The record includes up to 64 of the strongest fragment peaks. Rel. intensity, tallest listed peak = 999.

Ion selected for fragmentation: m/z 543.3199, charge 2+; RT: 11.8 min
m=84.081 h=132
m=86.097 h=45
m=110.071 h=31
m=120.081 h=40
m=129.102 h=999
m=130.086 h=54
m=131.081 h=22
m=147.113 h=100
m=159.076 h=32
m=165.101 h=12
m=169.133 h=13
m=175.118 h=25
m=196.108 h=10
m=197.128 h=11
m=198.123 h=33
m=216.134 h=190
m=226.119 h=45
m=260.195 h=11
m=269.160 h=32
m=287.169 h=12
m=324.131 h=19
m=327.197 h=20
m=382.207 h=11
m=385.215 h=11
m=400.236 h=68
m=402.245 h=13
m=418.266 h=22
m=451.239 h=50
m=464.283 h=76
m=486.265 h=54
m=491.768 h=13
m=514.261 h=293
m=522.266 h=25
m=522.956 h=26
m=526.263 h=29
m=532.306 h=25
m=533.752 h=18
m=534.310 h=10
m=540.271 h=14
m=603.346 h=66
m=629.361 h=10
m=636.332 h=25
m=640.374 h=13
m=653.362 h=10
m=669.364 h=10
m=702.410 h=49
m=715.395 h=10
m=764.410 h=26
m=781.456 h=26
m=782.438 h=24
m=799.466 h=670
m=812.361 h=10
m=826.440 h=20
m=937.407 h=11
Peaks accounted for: y1 +K 147.113, y2 +L 260.195, y4 +SA 418.266, y5 +N 532.306, y6 +A 603.346, y7 +V 702.410, y8 +P 799.466, y8^2+ 400.236, y9^2+ +K 464.283, b2 +AS 159.076, b3 +K 287.169, b9 826.440, y1-18 129.102, y1-17 130.086, y8-18 781.456, y8-17 782.438, b3-18 269.160, a2 131.081, p-18^2+ 534.310, int(PVAN) 382.207, K-17 immonium 84.081, L/I immonium 86.097
Assignment: ASKPVANSALK
Estimated confidence: 0.99
PTMs: none; Mass error: +1.1 ppm; Share of listed intensity explained: 69%; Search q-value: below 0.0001; Protein match: Calcyclin-binding protein (103317197, A0A7M7HEU3)

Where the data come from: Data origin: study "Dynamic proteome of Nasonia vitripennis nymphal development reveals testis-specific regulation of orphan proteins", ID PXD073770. Sample origin: Nasonia vitripennis. The proteins underwent trypsin digestion. MS/MS acquired on Q Exactive HF.